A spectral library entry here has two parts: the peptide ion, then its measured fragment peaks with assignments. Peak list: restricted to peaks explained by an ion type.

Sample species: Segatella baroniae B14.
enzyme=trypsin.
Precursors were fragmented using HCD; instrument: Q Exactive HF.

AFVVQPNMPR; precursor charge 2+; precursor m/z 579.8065
[84.045 97] "immonium Q-NH3", [101.071 96] "immonium Q", [120.081 304] "immonium F", [175.118 73] "y1", [191.118 410] "a2", [219.112 692] "b2",
[255.145 59] "y2-NH3", [272.171 112] "y2", [318.181 370] "b3", [597.281 49] "y5-NH3", [614.307 1000] "y5", [725.342 116] "y6-NH3",
[742.363 339] "y6", [841.433 479] "y7", [940.502 189] "y8"
Confidence: firm, 99%

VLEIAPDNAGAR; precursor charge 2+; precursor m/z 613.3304
[86.097 411] "immonium L/I", [87.056 34] "immonium N", [102.055 37] "immonium E", [175.120 69] "y1", [185.129 41] "internal-IA", [185.165 506] "a2",
[213.160 441] "b2", [215.139 150] "internal-LE-CO", [243.134 192] "internal-LE", [296.160 29] "internal-EIA-H2O", [314.170 58] "internal-EIA", [342.203 337] "b3",
[350.672 150] "y7 2+", [356.218 75] "internal-LEI", [386.192 54] "y8 2+", [427.254 40] "internal-LEIA", [455.287 27] "b4", [488.259 242] "y5",
[586.254 24] "y6-NH3", [603.283 58] "y6", [683.308 51] "y7-NH3", [700.338 1000] "y7", [771.375 637] "y8", [884.461 338] "y9",
[995.496 54] "y10-H2O", [1013.502 323] "y10"
Confidence: firm, 99%

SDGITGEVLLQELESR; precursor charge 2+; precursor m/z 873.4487
[159.076 32] "internal-TG", [175.119 59] "y1", [203.066 142] "b2", [215.139 41] "internal-IT", [229.118 32] "internal-EV", [242.077 27] "b3-H2O",
[254.150 26] "internal-GIT-H2O", [260.088 548] "b3", [262.151 207] "y2", [272.160 71] "internal-GIT", [286.140 49] "internal-DGI", [288.119 113] "internal-TGE",
[345.177 273] "a4", [355.161 32] "b4-H2O", [373.172 112] "b4", [387.188 97] "internal-DGIT", [391.194 137] "y3", [446.225 48] "a5",
[456.207 91] "b5-H2O", [474.220 107] "b5", [503.246 30] "a6", [504.278 174] "y4", [513.230 45] "b6-H2O", [531.241 28] "b6",
[632.291 60] "a7", [633.321 231] "y5", [642.274 82] "b7-H2O", [660.283 85] "b7", [741.337 68] "b8-H2O", [743.370 49] "y6-H2O",
[744.354 70] "y6-NH3", [759.352 89] "b8", [761.379 457] "y6", [854.427 34] "b9-H2O", [970.526 29] "y8-NH3", [987.548 823] "y8",
[1086.616 526] "y9", [1215.658 201] "y10", [1254.668 29] "y11-H2O", [1272.681 778] "y11", [1355.718 47] "b13", [1356.704 36] "y12-NH3",
[1373.728 1000] "y12"
Confidence: firm, 99%